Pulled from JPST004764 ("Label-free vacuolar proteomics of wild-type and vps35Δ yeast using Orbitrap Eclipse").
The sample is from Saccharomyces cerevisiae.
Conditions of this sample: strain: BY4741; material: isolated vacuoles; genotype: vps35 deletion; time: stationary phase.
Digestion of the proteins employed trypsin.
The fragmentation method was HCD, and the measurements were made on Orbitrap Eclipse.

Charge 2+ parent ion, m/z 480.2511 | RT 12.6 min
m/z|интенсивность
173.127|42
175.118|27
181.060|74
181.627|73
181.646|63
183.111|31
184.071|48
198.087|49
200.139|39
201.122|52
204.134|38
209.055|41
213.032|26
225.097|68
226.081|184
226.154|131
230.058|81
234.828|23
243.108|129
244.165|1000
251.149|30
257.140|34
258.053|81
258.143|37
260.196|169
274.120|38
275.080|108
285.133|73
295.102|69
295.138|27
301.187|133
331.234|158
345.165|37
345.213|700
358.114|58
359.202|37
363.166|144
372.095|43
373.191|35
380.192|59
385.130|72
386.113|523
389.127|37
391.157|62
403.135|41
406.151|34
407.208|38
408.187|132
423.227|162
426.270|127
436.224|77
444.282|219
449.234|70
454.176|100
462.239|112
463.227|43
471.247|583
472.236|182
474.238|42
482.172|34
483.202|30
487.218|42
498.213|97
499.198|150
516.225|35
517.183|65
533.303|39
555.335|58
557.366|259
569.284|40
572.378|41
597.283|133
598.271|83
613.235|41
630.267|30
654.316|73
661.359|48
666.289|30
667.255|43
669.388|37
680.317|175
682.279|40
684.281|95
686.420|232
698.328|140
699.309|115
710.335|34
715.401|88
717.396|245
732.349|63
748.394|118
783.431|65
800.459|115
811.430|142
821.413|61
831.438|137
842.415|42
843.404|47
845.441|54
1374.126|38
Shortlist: {"QNC[Carbamidomethyl]LVTPK": 0.99}
Molecular formula: C40H70N12O13S
Theoretical neutral mass: 958.4906 Da
Precursor mass error: -3.1 ppm
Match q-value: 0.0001
Protein: Transcriptional regulator MIT1 (MIT1, P40002)
Position in protein: 199-206
Residues whose order the peaks leave open: P7-K8
Fragment matches: 173.13: int. VT-CO, 183.11: int. VT-H2O, 201.12: int. VT, 225.10: b2-H2O, 226.08: b2-NH3, 226.15: y2-H2O, 243.11: b2, 244.17: y2, 274.12: int. C[Carbamidomethyl]L, 275.08: int. NC[Carbamidomethyl], 345.21: y3, 359.20: y6²⁺, 373.19: int. C[Carbamidomethyl]LV, 385.13: b3-H2O, 386.11: b3-NH3, 403.14: b3, 426.27: y4-H2O, 444.28: y4, 471.25: precursor-H2O²⁺, 474.24: int. C[Carbamidomethyl]LVT, 498.21: b4-H2O, 499.20: b4-NH3, 516.23: b4, 557.37: y5, 597.28: b5-H2O, 598.27: b5-NH3, 698.33: b6-H2O, 699.31: b6-NH3, 717.40: y6, 831.44: y7